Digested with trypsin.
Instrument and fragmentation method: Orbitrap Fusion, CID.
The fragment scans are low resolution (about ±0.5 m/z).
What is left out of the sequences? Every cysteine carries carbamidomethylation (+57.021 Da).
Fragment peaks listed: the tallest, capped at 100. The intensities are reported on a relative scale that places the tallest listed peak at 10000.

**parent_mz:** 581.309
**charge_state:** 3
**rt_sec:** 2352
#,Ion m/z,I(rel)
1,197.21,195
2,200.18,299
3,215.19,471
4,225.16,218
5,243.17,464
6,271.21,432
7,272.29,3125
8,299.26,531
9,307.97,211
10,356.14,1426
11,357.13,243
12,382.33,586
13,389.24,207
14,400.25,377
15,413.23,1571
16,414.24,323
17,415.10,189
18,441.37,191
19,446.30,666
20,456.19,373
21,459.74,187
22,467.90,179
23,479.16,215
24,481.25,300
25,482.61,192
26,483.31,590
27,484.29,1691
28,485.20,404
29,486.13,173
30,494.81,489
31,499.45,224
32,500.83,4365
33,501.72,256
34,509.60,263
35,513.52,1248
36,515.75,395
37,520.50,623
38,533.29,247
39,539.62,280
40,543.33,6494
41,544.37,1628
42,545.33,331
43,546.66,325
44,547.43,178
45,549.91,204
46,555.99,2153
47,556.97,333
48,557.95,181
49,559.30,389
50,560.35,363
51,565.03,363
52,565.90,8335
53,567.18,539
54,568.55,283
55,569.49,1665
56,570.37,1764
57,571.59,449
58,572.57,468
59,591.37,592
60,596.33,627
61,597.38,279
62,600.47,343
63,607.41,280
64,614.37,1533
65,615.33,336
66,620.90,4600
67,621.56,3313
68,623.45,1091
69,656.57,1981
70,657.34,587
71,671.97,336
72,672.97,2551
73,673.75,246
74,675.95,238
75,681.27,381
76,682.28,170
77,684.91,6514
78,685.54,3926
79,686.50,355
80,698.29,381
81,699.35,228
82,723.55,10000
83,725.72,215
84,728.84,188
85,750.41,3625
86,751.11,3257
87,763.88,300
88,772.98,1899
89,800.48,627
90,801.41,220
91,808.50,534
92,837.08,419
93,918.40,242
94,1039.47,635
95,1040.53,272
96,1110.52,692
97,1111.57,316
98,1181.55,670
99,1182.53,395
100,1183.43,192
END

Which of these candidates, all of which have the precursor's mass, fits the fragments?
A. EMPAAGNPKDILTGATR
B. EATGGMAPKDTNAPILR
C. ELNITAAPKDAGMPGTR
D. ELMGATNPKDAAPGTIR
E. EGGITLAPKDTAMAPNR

Candidate D, ELMGATNPKDAAPGTIR. Matches among the b and y ions: 4 for A, 2 for B, 9 for C, 18 for D and 2 for E.

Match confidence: confident
Identified fragments:
- y14++, 684.91
- y5, 543.33
- y12++, 620.90
- y15+++, 500.83
- y7, 685.54
- y15++, 750.41
- y5++, 272.29
- b11-H2O++, 555.99
- y13++, 656.57
- y11++, 570.37
- b5-H2O, 484.29
- y5 13C, 544.37
- b4-H2O, 413.23
- y6, 614.37
- b3-H2O, 356.14
- y10++, 513.52
- y4, 446.30
- y6-H2O, 596.33
- y8, 800.48
- a2, 215.19
- b2, 243.17
- b5-H2O 13C, 485.20
- y7 13C, 686.50
- y6 13C, 615.33
- b4-H2O 13C, 414.24
- b3-H2O 13C, 357.13
- y8 13C, 801.41
- b2-H2O, 225.16
- y3, 389.24